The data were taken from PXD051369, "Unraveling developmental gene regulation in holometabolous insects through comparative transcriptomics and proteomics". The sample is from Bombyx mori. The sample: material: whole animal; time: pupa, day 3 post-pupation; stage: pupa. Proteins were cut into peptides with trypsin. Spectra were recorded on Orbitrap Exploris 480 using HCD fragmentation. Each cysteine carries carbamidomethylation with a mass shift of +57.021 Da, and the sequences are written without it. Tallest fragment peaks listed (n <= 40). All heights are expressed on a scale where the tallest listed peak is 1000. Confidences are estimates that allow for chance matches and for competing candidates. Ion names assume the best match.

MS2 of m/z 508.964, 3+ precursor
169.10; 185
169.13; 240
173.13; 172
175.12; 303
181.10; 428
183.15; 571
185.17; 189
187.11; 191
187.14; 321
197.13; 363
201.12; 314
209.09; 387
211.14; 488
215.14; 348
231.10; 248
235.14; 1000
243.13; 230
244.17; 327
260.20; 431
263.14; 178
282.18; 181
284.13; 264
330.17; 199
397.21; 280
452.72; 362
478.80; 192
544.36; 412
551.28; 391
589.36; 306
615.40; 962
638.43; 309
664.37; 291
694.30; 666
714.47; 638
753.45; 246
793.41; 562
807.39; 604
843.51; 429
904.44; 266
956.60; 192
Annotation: [(544.36, "y(4)"), (615.40, "y(5)"), (714.47, "y(6)"), (843.51, "y(7)"), (956.60, "y(8)"), (478.80, "y(8)^2+"), (209.09, "b(2)-NH3"), (551.28, "b(5)-H2O"), (664.37, "b(6)-H2O"), (793.41, "b(7)-H2O")]
Plausible peptides:
1. QPLTELEVAQLRK	90%
Calculated monoisotopic mass: 1523.8671 Da
Bond coverage: 5 of 12
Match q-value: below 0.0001
Measured neutral mass: 1523.870 Da